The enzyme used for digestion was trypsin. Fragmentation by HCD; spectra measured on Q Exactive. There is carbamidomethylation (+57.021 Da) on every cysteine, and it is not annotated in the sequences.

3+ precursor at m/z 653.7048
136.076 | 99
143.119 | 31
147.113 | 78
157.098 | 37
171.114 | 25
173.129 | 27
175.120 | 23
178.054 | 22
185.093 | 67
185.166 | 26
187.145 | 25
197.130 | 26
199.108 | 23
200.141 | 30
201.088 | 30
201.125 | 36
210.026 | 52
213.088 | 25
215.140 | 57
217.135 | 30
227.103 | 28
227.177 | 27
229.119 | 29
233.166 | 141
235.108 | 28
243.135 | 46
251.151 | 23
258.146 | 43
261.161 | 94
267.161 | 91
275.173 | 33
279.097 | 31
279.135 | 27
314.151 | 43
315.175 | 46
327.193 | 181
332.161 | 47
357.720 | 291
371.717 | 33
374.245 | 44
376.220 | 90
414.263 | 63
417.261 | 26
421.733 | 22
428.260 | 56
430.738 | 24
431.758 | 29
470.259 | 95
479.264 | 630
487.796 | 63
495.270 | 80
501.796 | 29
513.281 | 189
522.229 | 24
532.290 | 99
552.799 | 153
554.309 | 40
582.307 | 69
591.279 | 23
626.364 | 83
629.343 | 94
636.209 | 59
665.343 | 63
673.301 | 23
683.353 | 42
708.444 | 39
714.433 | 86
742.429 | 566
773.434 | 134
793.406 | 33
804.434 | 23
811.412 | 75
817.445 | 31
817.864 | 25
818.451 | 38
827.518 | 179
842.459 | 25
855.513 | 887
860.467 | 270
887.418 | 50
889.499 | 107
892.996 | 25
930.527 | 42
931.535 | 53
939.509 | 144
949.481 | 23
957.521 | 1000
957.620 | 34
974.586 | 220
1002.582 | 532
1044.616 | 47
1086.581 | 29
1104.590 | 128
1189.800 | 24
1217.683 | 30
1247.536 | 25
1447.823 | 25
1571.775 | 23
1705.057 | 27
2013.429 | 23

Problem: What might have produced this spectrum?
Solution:
1) FIRDPILFPSFIHTQK, high

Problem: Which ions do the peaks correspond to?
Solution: 147.113 y1, 157.098 int. PS-CO, 185.093 int. PS, 213.088 int. DP, 227.177 int. IL, 233.166 a2, 235.108 int. SF, 251.151 int. IH, 258.146 y2-NH3, 261.161 b2, 275.173 y2, 314.151 int. FPS-H2O, 315.175 b5^2, 332.161 int. FPS, 371.717 b6^2, 374.245 int. ILF, 376.220 y3, 417.261 b3, 421.733 y7-H2O^2, 428.260 b7^2, 430.738 y7^2, 470.259 y8-H2O^2, 479.264 y8^2, 495.270 y4-H2O, 501.796 b8^2, 513.281 y4, 532.290 b4, 552.799 y9^2, 582.307 int. PSFIH, 626.364 y5, 629.343 b5, 683.353 int. PSFIHT, 714.433 a6, 742.429 b6, 773.434 y6, 827.518 a7, 842.459 y7-H2O, 855.513 b7, 860.467 y7, 939.509 y8-H2O, 957.521 y8, 974.586 a8, 1002.582 b8, 1086.581 y9-H2O, 1104.590 y9, 1217.683 y10

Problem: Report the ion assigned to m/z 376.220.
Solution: The identity of the m/z 376.220 peak is y3: the last 3 residues (TQK), charge 1+.

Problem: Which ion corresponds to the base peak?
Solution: That peak, m/z 957.521, is y8: the last 8 residues (PSFIHTQK), charge 1+.

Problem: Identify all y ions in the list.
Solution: y1, y2, y3, y4, y5, y6, y7, y8, y9 and y10.

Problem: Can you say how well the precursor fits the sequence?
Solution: Computed m/z 653.6999, giving +7.5 ppm error.